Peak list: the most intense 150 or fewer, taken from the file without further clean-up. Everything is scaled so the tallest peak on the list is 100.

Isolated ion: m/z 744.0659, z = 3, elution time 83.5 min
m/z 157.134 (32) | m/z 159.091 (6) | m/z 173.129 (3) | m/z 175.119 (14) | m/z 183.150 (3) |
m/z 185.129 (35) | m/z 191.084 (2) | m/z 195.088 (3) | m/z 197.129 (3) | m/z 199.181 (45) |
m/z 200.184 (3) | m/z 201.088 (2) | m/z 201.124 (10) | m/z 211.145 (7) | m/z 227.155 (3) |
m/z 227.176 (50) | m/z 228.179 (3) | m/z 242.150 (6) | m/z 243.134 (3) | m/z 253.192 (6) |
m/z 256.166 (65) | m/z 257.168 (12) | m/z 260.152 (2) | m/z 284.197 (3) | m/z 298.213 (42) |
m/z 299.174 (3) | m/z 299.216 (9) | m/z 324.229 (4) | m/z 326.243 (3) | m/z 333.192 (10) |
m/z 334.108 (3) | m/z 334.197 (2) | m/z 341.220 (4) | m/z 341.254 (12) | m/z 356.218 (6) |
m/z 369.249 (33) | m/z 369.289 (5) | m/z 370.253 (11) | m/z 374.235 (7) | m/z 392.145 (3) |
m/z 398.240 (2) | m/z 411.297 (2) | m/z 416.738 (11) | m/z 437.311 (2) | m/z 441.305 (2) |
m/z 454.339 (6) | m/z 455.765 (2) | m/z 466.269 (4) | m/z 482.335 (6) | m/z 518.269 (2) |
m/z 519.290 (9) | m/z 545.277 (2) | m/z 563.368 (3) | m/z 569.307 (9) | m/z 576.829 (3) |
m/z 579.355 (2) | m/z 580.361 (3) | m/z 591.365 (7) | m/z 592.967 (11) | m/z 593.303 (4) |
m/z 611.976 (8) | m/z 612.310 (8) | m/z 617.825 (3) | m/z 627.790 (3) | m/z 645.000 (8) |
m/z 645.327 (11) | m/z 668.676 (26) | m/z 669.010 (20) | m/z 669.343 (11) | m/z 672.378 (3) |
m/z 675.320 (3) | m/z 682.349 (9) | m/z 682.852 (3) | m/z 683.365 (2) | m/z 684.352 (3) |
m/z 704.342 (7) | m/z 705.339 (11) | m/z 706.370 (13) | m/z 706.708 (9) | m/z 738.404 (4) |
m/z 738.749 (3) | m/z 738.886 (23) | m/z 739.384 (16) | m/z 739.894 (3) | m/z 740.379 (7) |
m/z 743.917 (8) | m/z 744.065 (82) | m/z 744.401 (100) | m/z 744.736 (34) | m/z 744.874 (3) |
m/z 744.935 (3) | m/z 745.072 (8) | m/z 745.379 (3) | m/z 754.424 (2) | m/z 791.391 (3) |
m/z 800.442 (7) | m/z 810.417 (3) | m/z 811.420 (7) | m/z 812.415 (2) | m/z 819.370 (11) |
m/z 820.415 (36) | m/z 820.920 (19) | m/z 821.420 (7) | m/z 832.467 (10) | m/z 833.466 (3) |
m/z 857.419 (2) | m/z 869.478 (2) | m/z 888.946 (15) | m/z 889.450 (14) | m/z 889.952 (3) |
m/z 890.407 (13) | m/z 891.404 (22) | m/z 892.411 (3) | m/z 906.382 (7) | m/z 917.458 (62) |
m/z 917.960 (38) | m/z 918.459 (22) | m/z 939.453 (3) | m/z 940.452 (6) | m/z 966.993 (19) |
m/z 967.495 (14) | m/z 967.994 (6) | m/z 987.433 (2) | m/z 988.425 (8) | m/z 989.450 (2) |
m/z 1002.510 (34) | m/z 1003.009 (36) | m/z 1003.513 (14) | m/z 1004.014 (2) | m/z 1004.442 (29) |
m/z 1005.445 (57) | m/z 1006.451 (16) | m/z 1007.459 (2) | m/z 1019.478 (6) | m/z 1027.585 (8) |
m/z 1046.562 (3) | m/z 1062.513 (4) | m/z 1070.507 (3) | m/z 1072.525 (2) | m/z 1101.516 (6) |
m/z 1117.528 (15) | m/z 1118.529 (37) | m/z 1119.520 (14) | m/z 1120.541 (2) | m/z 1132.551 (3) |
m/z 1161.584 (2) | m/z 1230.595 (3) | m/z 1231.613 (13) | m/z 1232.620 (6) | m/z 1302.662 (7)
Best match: LLAVGHYLESTVDIAESTRR
Conf.: 99%
Mods: none
Precursor mass error: +0.2 ppm
Intensity explained: 54%
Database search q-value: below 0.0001
Measured neutral mass: 2229.176 Da
Residues the ladder does not order: S10-T11, V12-D13, I14-E16, S17-R19
Annotation: 175.12 (y1), 199.18 (a2), 200.18 (a2 iso1), 227.18 (b2), 228.18 (b2 iso1), 260.15 (y4²⁺), 284.20 (internal LAV), 298.21 (b3), 299.22 (b3 iso1), 341.22 (internal LAVG), 416.74 (y7²⁺), 563.37 (a6), 591.37 (b6), 617.83 (y11²⁺), 645.00 (y17³⁺), 668.68 (y18³⁺), 669.01 (y18³⁺ iso1), 669.34 (y18³⁺ iso2), 682.35 (y12²⁺), 682.85 (y12²⁺ iso1), 706.37 (y19³⁺), 706.71 (y19³⁺ iso1), 738.89 (y13²⁺), 739.38 (y13²⁺ iso1), 744.07 (precursor³⁺), 744.40 (precursor³⁺ iso1), 744.74 (precursor³⁺ iso2), 745.07 (precursor³⁺ iso3), 754.42 (b7), 811.42 (y14-H2O²⁺), 820.42 (y14²⁺), 820.92 (y14²⁺ iso1), 821.42 (y14²⁺ iso2), 832.47 (y7), 833.47 (y7 iso1), 888.95 (y15²⁺), 889.45 (y15²⁺ iso1), 889.95 (y15²⁺ iso2), 917.46 (y16²⁺), 917.96 (y16²⁺ iso1), 918.46 (y16²⁺ iso2), 966.99 (y17²⁺), 967.50 (y17²⁺ iso1), 967.99 (y17²⁺ iso2), 1002.51 (y18²⁺), 1003.01 (y18²⁺ iso1), 1003.51 (y18²⁺ iso2), 1004.01 (y18²⁺ iso3), 1046.56 (y9)
Likely also present: QAVVSAQSSLDAMEAGYSVGTR (3+, m/z 743.03): 398.24 (b4), 519.29 (y5), 810.42 (y8), 939.45 (y9)

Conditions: Species sampled: Escherichia coli. Recorded for this sample: strain: K-12; material: cell pellet; medium: M9 minimal medium with glucose. Digest: trypsin. The mass spectrometer used was Q Exactive Plus, with HCD as the fragmentation method.